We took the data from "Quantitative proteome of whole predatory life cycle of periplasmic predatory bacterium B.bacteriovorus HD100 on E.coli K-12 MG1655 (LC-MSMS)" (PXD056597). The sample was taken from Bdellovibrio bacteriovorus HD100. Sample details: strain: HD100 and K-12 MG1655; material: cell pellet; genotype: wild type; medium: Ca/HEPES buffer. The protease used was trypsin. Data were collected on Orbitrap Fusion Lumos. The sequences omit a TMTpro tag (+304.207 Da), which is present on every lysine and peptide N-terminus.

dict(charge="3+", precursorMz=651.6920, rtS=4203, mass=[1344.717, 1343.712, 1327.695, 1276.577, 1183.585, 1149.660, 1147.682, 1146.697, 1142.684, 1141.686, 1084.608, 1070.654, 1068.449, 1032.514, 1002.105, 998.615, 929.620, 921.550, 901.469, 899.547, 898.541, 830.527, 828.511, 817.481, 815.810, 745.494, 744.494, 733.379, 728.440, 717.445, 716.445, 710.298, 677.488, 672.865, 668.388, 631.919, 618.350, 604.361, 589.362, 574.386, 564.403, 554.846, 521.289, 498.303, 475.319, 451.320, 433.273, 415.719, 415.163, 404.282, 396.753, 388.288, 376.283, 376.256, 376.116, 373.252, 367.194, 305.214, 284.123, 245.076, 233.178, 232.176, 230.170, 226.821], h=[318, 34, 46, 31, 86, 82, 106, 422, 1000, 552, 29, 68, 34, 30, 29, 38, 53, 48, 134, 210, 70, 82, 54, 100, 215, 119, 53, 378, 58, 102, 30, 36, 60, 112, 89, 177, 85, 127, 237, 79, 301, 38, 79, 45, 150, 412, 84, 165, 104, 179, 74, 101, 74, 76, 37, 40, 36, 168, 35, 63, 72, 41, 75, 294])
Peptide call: QGQDPAMDELLK
Assignment confidence: high, 99%
PTMs: only the fixed ones
Elemental formula: C72[13C]14H143N17[15N]4O27S
Theoretical neutral mass: 1952.0534 Da
Mass error: +0.4 ppm
Matched intensity: 21%
Cleavages seen: 8 of 11
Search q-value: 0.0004
Taxon: Bdellovibrio bacteriovorus
Precursor neutral mass: 1952.054 Da
Order not fixed by the main ion series: G2-Q3, P5-A6, D8-E9
Fragment matches: 451.32 -> y1 +K, 564.40 -> y2 +L, 677.49 -> y3 +L, 921.55 -> y5 +DE, 433.27 -> b1 +Q, 618.35 -> b3 +GQ, 733.38 -> b4 +D, 901.47 -> b6 +PA, 1032.51 -> b7 +M, 1276.58 -> b9 +DE, 305.21 -> intact tag
Likely also present: VAVLGLAQAR [z=2] - 475.32 -> b2, 574.39 -> b3, 728.44 -> y7, 744.49 -> b5, 898.54 -> y9